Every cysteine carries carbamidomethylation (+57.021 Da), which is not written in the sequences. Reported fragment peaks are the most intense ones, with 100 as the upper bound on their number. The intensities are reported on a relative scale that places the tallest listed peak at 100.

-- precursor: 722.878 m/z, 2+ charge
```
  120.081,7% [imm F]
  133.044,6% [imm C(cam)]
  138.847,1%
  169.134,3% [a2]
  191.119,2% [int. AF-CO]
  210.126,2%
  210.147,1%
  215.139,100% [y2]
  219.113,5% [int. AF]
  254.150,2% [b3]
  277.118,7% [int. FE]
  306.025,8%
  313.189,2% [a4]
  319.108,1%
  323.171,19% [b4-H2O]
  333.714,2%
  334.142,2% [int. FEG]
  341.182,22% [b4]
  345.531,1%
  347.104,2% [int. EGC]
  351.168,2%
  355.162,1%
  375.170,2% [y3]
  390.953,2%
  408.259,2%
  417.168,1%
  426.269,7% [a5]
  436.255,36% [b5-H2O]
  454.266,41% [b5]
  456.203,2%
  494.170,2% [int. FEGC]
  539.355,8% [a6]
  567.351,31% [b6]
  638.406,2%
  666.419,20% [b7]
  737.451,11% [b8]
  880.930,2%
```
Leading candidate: [Delta:H(2)C(2)]-LGGSLIVAFEGCPV
Assignment confidence: fairly high
Share of listed intensity explained: 92%
Bonds covered: 8 of 13
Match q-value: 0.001
Taxon: Homo sapiens
Neutral mass: 1443.741 Da
Residues the ladder does not order: L1-G3, F9-G11, P13-V14

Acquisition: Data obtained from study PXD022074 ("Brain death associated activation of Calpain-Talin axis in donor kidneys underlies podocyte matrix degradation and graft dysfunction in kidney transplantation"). The biological material was derived from Homo sapiens. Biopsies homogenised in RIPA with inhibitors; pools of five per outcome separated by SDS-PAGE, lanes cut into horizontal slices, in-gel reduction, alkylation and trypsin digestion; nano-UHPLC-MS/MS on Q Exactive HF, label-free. Conditions of this sample: run type: fraction series; material: kidney cortex biopsy, pooled; fraction: gel slice 21. The protein sample was treated with trypsin for digestion. Instrument for these spectra: Q Exactive HF.